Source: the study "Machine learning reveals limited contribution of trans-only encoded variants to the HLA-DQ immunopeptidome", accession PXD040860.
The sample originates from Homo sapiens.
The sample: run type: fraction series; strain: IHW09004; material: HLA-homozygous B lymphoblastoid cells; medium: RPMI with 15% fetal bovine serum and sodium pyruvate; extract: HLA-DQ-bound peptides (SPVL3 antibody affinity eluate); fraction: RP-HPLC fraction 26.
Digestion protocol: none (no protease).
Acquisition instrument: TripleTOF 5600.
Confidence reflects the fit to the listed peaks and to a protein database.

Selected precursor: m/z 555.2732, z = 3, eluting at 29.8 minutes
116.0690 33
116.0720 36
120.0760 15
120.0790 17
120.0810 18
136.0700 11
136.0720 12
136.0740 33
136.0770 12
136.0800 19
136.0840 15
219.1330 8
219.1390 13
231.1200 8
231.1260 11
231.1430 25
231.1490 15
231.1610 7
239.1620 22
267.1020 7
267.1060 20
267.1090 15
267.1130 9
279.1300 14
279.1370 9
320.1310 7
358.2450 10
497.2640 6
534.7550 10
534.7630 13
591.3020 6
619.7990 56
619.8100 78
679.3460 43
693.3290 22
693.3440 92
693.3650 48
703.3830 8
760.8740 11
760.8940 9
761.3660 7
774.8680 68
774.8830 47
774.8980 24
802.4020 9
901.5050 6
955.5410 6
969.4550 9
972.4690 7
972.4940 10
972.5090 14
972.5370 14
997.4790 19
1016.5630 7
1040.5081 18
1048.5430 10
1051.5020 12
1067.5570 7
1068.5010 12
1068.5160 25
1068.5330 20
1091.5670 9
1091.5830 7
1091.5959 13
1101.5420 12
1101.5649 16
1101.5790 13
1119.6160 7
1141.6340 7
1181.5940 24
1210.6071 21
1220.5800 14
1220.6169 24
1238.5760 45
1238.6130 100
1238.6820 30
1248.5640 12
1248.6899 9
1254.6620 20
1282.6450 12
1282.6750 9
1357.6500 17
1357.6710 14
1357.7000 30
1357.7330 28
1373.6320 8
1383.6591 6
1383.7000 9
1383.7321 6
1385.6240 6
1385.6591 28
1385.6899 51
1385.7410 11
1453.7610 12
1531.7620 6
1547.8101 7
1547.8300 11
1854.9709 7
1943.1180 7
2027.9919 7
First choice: HEATLRCWALGFYP [very strong]
PTMs: none | Theoretical neutral mass: 1662.7977 Da | Error: +0.1 ppm | Matched intensity: 36% | Cleavages seen: 7 of 13 | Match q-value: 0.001 | Observed mass: 1662.798 Da | Order taken from the database: H1-E2, A3-W8
Fragment matches: y1+ at 116.0720 | Imm-F at 120.0810 | Imm-Y at 136.0770 | b2+ at 267.1090 | y2+ at 279.1370 | b3-H2O+ at 320.1310 | b9++ at 534.7550 | b10++ at 591.3020 | b11++ at 619.8100 | b12++ at 693.3440 | b13++ at 774.8680 | b8+ at 997.4790 | a9+ at 1040.5081 | b9-NH3+ at 1051.5020 | b9+ at 1068.5010 | b10+ at 1181.5940 | a11+ at 1210.6071 | b11-H2O+ at 1220.6169 | b11+ at 1238.6130 | a12+ at 1357.7000 | b12+ at 1385.6899